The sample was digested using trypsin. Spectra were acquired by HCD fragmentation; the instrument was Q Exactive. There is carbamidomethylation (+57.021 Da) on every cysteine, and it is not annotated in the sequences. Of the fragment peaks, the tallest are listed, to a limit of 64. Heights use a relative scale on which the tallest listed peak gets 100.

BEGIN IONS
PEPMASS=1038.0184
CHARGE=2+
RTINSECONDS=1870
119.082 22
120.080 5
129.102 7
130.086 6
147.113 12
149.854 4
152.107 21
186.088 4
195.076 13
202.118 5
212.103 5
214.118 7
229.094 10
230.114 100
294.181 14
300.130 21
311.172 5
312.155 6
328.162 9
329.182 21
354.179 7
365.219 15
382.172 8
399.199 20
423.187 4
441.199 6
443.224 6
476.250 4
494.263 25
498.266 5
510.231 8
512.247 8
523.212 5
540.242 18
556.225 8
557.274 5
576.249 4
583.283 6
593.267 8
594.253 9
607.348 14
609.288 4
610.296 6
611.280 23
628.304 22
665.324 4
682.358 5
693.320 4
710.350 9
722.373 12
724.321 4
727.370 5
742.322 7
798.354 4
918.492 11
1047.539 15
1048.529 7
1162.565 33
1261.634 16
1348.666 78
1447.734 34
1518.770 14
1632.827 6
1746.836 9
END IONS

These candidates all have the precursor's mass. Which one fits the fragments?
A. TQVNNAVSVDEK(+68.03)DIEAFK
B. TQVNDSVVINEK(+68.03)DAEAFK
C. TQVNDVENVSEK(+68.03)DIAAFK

Answer: A

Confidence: 99%
Ion assignments: y1 at 147.113 | y2 at 294.181 | y3 at 365.219 | y4 at 494.263 | y5 at 607.348 | y6 at 722.373 | y7 at 918.492 | y8 at 1047.539 | y9 at 1162.565 | y10 at 1261.634 | y11 at 1348.666 | y12 at 1447.734 | y13 at 1518.770 | y14 at 1632.827 | y15 at 1746.836 | b2 at 230.114 | b3 at 329.182 | b4 at 443.224 | b5 at 557.274 | b6 at 628.304 | b7 at 727.370 | y1-H2O at 129.102 | y1-NH3 at 130.086 | y4-H2O at 476.250 | b2-H2O at 212.103 | b3-H2O at 311.172 | b3-NH3 at 312.155 | b5-NH3 at 540.242 | b6-H2O at 610.296 | b6-NH3 at 611.280 | b7-NH3 at 710.350 | a2 at 202.118 | internal NA at 186.088 | internal VN at 214.118 | internal NN at 229.094 | internal NNA at 300.130 | internal VNN at 328.162 | internal VNNA at 399.199 | internal DEK(+68.03)-H2O at 423.187 | internal DEK(+68.03) at 441.199 | internal DEK(+68.03)D at 556.225 | F immonium at 120.080